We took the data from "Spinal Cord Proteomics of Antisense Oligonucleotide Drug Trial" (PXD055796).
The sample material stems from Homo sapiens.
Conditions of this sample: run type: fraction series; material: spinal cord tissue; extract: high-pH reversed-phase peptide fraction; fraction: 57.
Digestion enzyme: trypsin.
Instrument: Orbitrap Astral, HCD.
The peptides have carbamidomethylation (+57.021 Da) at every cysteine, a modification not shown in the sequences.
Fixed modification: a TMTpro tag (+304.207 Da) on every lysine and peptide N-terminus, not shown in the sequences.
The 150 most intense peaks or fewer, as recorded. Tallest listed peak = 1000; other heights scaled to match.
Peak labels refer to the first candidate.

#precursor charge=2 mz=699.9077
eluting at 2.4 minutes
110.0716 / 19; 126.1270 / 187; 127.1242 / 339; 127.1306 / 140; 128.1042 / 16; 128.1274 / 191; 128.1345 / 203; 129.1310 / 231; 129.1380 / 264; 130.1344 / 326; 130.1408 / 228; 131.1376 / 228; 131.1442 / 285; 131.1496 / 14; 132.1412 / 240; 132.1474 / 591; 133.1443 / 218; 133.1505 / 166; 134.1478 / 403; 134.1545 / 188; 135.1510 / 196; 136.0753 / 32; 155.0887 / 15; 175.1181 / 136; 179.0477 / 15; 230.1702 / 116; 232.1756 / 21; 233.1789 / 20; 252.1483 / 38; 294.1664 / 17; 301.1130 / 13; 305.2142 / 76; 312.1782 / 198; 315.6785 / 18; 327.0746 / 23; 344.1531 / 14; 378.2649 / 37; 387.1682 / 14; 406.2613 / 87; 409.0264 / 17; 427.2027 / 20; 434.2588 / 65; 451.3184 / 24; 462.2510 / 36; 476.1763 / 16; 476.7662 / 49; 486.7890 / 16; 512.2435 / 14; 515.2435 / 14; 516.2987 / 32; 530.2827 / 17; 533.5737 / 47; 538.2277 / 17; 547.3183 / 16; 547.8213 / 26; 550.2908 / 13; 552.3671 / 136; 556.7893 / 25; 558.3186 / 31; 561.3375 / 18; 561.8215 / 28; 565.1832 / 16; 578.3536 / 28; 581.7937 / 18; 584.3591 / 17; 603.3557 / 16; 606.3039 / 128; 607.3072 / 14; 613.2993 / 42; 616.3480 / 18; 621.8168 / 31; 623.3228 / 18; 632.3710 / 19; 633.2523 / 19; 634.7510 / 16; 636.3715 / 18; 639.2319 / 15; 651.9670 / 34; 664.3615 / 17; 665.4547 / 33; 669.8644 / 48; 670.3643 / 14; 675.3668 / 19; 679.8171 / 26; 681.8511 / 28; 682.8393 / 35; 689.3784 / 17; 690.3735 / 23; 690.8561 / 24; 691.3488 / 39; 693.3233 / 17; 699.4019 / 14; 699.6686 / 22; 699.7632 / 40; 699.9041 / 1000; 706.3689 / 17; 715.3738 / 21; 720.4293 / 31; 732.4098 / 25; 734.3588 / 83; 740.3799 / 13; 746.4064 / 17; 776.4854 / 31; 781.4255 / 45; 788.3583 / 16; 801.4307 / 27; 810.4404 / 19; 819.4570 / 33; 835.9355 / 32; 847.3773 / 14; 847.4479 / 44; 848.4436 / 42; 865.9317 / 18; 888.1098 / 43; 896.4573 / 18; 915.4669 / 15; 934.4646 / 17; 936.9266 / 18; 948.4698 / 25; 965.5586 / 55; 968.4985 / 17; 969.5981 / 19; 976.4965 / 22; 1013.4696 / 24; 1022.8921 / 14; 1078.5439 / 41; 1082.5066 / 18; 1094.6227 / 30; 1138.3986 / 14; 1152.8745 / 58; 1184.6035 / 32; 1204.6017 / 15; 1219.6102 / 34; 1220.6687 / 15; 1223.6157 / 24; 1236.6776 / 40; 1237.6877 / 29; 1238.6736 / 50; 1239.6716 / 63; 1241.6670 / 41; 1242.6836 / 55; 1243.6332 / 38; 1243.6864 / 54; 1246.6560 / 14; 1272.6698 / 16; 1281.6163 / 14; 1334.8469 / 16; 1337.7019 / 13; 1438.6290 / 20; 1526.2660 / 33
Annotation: 451.3184 y1; 552.3671 y2; 665.4547 y3; 965.5586 y6; 434.2588 b1; 606.3039 b3; 734.3588 b4; 847.4479 b5; 776.4854 y4-17; 406.2613 a1; 706.3689 a4; 819.4570 a5; 699.9041 precursor^2; 305.2142 cleaved tag; 126.1270 tag reporter; 127.1242 tag reporter; 127.1306 tag reporter; 128.1274 tag reporter; 128.1345 tag reporter; 129.1310 tag reporter; 129.1380 tag reporter; 130.1344 tag reporter; 130.1408 tag reporter; 131.1376 tag reporter; 131.1442 tag reporter; 131.1496 tag reporter; 132.1412 tag reporter; 132.1474 tag reporter; 133.1443 tag reporter; 133.1505 tag reporter; 134.1478 tag reporter; 134.1545 tag reporter; 135.1510 tag reporter; 607.3072 b3 13C; 848.4436 b5 13C
Candidates, best first:
  EGDQLTK (probable)
Modifications: only the fixed ones; Monoisotopic mass: 1397.8011 Da; Mass error: -0.2 ppm; Share of listed intensity explained: 67%; Source protein: Acyl-coenzyme A thioesterase 11 (ACOT11, Q8WXI4); Protein positions: 537-543; Organism: Homo sapiens; Neutral mass: 1397.801 Da; Order taken from the database: G2-D3